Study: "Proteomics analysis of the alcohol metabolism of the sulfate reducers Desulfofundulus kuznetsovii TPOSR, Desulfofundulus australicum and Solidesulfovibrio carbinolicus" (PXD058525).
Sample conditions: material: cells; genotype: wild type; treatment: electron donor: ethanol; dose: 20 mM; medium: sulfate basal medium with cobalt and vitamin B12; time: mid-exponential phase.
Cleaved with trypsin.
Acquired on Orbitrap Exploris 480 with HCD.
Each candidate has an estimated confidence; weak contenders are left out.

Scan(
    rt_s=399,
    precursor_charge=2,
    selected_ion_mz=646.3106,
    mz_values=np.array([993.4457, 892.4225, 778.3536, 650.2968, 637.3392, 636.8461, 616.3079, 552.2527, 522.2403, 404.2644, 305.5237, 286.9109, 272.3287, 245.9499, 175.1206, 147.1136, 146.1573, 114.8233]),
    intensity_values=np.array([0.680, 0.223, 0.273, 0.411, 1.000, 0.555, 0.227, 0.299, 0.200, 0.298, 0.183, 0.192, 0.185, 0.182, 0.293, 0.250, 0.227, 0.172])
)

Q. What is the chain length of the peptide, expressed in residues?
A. A total of 11 residues.

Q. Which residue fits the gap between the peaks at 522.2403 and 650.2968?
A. Gap 128.0565: glutamine (Q), residue mass 128.0586.

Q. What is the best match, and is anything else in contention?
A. VAQTNQQSMER
ID confidence: 99%

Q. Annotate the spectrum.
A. 993.4457: y8 | 650.2968: y5 | 552.2527: y9-H2O++ | 175.1206: y1 | 778.3536: y6 | 522.2403: y4

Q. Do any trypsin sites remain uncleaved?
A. No site was missed.

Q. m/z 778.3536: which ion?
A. Peak at m/z 778.3536, assigned y6: the last 6 residues (QQSMER), charge 1+.